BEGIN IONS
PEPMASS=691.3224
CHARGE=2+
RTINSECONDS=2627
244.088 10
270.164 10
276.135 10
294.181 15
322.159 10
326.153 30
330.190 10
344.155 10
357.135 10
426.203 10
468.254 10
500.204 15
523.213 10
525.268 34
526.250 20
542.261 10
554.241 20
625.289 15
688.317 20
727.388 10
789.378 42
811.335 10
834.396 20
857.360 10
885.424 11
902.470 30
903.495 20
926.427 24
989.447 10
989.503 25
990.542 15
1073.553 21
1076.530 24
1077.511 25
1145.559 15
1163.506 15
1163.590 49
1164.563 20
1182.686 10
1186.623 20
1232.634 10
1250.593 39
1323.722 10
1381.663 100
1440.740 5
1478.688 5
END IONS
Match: MSSSSLTYGSSFK (prob. 99%)
Modifications: none
Precursor neutral mass: 1380.630 Da
Peak assignments: y7 = 789.378, y12 = 1250.593, y5 = 525.268, y8 = 902.470, y9 = 989.503, y10 = 1076.530, y6 = 688.317, y2 = 294.181, y11-H2O = 1145.559, y8-NH3 = 885.424, y4 = 468.254, b8 = 857.360

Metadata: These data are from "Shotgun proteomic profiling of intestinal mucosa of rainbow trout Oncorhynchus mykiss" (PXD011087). Sample source (organism): Oncorhynchus mykiss. Posterior intestinal mucosa scraped, pooled from 3 fish, lysed in urea/thiourea/CHAPS buffer, FASP digestion with trypsin/Lys-C, iRT peptides spiked; microflow C18 LC on TripleTOF 5600+, information-dependent acquisition (Top-40) for library, SWATH for quantification. The sample: material: posterior intestinal mucosa; treatment: mock exposure (sterile tryptic soya broth); time: 3 days post exposure; extract: FASP tryptic digest. Protease: trypsin. What were the spectra measured on? TripleTOF 5600.